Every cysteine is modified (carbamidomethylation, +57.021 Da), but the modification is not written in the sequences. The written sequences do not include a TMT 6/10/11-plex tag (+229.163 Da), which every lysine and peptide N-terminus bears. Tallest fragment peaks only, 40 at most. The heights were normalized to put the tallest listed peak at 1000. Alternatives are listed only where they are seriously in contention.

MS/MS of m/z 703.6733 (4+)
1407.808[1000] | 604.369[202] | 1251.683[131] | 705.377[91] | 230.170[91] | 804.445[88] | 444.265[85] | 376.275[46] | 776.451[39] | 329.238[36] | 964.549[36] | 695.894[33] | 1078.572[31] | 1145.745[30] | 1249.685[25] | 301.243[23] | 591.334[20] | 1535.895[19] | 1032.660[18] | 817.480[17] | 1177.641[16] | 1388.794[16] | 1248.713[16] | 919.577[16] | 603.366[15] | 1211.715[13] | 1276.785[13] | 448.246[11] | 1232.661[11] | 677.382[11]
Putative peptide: FKGQILMPNIGYGSNKK, probability 90%
Molecular formula: C118[13C]16H219N27[15N]4O31S
Theoretical neutral mass: 2810.6652 Da
Intensity explained: 11%
Bonds covered: 6 of 16
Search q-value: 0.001
From protein: Large ribosomal subunit protein eL32 (RPL32, P62910)
Order not fixed by the main ion series: F1-Q4, P8-I10, G11-K16
Peak assignments: 230.170 = intact tag | 376.275 = y1 | 919.577 = b4 | 1032.660 = b5 | 1145.745 = b6 | 1211.715 = y7 | 1276.785 = b7 | 1535.895 = y10

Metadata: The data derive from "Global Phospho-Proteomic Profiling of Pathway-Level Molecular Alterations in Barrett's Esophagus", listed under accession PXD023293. Sample source (organism): Homo sapiens. Proteolysis: trypsin. Acquired on Q Exactive HF-X. Note that fragments of known charge are reported as if singly charged.